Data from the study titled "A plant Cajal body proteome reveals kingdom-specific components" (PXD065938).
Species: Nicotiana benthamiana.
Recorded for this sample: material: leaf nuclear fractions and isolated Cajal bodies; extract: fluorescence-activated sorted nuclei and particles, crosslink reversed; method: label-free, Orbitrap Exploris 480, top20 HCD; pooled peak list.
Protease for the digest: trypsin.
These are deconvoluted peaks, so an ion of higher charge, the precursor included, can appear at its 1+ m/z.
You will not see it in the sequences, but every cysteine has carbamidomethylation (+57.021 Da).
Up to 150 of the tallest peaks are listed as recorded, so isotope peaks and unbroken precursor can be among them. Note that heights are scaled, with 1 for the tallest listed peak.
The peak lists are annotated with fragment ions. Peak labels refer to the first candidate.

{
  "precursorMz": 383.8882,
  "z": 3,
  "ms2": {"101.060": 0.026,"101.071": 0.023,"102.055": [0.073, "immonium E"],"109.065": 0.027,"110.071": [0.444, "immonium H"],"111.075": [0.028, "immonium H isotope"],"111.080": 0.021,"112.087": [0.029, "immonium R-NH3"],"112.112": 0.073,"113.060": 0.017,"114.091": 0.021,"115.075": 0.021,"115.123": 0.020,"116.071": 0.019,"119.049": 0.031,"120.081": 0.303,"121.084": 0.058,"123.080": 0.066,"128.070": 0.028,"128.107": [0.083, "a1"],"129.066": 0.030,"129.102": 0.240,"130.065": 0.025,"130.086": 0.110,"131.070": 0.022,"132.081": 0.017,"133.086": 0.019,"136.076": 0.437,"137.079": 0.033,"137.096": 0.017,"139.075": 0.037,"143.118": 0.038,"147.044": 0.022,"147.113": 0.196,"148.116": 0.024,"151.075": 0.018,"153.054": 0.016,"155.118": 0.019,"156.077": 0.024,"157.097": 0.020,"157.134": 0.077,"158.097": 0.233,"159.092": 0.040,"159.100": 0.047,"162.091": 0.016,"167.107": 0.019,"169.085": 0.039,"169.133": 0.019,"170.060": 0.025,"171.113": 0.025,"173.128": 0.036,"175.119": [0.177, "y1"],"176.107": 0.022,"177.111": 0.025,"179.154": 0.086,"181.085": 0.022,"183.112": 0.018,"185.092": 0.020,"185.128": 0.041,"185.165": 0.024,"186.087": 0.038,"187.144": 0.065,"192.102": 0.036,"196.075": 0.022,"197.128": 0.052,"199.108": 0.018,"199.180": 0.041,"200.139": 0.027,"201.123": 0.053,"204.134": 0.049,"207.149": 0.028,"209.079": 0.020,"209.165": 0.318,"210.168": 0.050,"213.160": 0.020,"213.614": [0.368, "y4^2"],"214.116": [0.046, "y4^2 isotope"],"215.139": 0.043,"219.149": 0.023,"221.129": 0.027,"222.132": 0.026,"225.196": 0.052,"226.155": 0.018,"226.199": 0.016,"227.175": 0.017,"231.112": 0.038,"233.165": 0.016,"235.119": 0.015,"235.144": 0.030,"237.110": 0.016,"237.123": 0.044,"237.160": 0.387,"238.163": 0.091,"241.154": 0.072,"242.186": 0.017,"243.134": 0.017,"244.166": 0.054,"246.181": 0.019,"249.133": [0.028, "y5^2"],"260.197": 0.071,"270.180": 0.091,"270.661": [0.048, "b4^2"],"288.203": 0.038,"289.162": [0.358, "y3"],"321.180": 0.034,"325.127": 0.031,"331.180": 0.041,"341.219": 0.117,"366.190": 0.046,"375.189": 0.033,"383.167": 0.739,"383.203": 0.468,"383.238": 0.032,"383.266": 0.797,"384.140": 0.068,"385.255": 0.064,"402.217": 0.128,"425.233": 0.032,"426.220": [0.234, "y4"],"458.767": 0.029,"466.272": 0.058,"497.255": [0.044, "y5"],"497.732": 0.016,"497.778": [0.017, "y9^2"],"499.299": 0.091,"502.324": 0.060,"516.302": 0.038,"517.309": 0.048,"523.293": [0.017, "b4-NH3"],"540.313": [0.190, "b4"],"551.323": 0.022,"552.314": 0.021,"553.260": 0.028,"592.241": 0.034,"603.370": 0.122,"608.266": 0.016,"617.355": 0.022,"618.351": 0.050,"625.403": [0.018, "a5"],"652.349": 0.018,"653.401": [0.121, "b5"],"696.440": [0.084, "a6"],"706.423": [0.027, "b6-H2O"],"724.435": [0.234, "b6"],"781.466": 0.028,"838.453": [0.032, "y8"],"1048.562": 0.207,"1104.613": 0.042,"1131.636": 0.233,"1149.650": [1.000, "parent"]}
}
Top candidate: [Acetyl]-LRVELAHGGR, 0.55
Measured neutral mass: 1148.643 Da